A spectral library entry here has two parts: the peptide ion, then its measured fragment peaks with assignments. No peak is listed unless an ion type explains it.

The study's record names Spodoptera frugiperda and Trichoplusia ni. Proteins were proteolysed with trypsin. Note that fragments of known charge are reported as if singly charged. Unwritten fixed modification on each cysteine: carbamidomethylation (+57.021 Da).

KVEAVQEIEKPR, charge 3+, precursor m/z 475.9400
175.119 11 (y(1))
201.087 6 (internal-EA)
229.118 9 (internal-VE)
272.172 52 (y(2))
300.156 22 (internal-VEA)
386.220 8 (y(6)²⁺)
400.268 33 (y(3))
428.257 6 (b(4))
441.736 13 (y(7)-NH3²⁺)
470.269 10 (prec-NH3³⁺)
510.297 8 (b(5)-NH3)
527.320 22 (b(5))
529.310 100 (y(4))
599.830 25 (y(10)²⁺)
642.398 35 (y(5))
649.350 8 (y(11)²⁺)
771.447 47 (y(6))
784.424 16 (b(7))
882.463 21 (y(7)-NH3)
899.492 38 (y(7))
1425.801 33 (prec)
Certainty: firm

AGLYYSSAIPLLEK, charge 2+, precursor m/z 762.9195
136.076 32 (Imm-Y)
147.113 5 (y(1))
211.144 6 (internal-IP)
242.150 26 (b(3))
258.146 5 (y(2)-H2O)
276.155 7 (y(2))
324.228 7 (internal-IPL)
377.219 14 (a(4))
389.239 11 (y(3))
405.213 6 (b(4))
453.271 9 (internal-PLLE)
599.377 100 (y(5))
712.456 9 (y(6))
783.496 6 (y(7))
870.529 18 (y(8))
957.562 53 (y(9))
1120.628 39 (y(10))
1283.689 7 (y(11))
Certainty: firm

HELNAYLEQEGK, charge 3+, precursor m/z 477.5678
129.102 16 (y(1)-H2O)
130.086 6 (y(1)-NH3)
136.076 92 (Imm-Y)
147.113 12 (y(1))
187.108 8 (y(2)-NH3)
204.135 12 (y(2))
240.097 9 (internal-EQ-H2O)
258.108 6 (internal-EQ)
267.110 21 (b(2))
315.167 9 (y(3)-H2O)
333.177 8 (y(3))
362.182 6 (b(3)-H2O)
380.192 9 (b(3))
443.226 7 (y(4)-H2O)
444.209 12 (y(4)-NH3)
461.234 10 (y(4))
494.236 35 (b(4))
537.276 15 (a(5))
547.263 3 (b(5)-H2O)
548.252 7 (b(5)-NH3)
565.273 100 (b(5))
572.268 17 (y(5)-H2O)
590.278 47 (y(5))
638.316 9 (y(11)-H2O²⁺)
700.345 5 (a(6))
703.364 64 (y(6))
711.307 3 (b(6)-NH3)
728.340 26 (b(6))
Certainty: firm